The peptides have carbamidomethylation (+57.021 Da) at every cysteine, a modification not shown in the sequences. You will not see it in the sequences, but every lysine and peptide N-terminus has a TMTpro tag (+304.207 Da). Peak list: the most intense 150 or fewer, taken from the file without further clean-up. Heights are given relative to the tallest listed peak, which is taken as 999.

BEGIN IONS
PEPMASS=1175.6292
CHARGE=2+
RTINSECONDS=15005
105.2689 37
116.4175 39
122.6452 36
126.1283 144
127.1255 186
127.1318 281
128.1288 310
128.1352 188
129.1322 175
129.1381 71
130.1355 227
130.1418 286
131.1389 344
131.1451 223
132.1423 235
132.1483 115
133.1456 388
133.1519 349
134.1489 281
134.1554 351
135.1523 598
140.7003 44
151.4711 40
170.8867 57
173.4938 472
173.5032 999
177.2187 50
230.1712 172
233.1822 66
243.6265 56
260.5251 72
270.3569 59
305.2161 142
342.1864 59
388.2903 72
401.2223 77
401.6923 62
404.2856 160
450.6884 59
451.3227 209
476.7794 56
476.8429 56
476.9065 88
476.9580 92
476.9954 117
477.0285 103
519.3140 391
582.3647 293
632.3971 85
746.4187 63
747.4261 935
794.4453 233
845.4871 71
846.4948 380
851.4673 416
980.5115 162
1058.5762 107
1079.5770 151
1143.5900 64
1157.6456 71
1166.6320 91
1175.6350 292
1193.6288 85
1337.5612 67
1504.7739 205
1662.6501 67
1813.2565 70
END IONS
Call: VDIDVPDVNVEGPDMK
Conf.: 0.99
Close rivals: n/a
Modified residues: only the fixed ones
Molecular formula: C90[13C]14H170N20[15N]4O34S
Precursor error: +2.4 ppm
Intensity explained: 73%
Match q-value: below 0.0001
Protein match: AHNAK nucleoprotein (Ahnak, E9Q616)
Protein positions: 4594-4609
Taxon: Mus musculus
Measured neutral mass: 2349.244 Da
Order taken from the database: P6-D7, P13-D14
Ions assigned: 126.1283 tag reporter, 127.1255 tag reporter, 127.1318 tag reporter, 128.1288 tag reporter, 128.1352 tag reporter, 129.1322 tag reporter, 129.1381 tag reporter, 130.1355 tag reporter, 130.1418 tag reporter, 131.1389 tag reporter, 131.1451 tag reporter, 132.1423 tag reporter, 132.1483 tag reporter, 133.1456 tag reporter, 133.1519 tag reporter, 134.1489 tag reporter, 134.1554 tag reporter, 135.1523 tag reporter, 305.2161 intact tag, 404.2856 b(1), 451.3227 y(1), 519.3140 b(2), 582.3647 y(2), 632.3971 b(3), 747.4261 b(4), 794.4453 y(4), 846.4948 b(5), 851.4673 y(5), 980.5115 y(6), 1058.5762 b(7), 1079.5770 y(7), 1157.6456 b(8), 1166.6320 precursor-H2O(2+), 1175.6350 precursor(2+), 1193.6288 y(8), 1504.7739 y(11)

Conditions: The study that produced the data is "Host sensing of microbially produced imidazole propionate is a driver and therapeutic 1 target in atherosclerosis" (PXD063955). Sample source (organism): Mus musculus. Peptides were produced with trypsin as the protease. Measured on Orbitrap Fusion (HCD).